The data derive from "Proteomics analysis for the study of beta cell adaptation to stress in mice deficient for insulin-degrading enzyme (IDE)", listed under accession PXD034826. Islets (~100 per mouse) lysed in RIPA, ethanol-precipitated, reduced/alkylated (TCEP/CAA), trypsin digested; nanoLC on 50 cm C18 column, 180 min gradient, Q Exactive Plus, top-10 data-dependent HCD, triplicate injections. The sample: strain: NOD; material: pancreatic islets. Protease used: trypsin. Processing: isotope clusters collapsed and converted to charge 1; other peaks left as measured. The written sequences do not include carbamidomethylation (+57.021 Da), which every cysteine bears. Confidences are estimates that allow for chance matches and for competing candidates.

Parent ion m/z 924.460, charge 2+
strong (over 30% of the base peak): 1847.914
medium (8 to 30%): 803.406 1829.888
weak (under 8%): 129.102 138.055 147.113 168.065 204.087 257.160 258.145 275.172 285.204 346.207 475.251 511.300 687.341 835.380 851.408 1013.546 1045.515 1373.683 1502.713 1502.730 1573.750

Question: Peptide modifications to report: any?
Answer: No.

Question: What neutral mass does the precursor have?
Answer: A neutral mass of 1846.905 Da follows from (m/z − 1.00728) × 2.

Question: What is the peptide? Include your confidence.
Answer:
* RKPEYEPIGSTDEAQK [99%]

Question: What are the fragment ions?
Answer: 147.113 (y1), 275.172 (y2), 346.207 (y3), 475.251 (y4), 835.380 (y8), 1045.515 (y10), 285.204 (b2), 511.300 (b4), 803.406 (b6), 1013.546 (b8), 687.341 (b12++), 1502.713 (b13), 1573.750 (b14), 851.408 (b15++), 129.102 (y1-H2O), 257.160 (y2-H2O), 258.145 (y2-NH3), 1847.914 (parent)

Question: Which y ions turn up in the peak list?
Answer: y1, y2, y3, y4, y8 and y10.

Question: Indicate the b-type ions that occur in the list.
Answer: b2, b4, b6, b8, b12, b13, b14 and b15.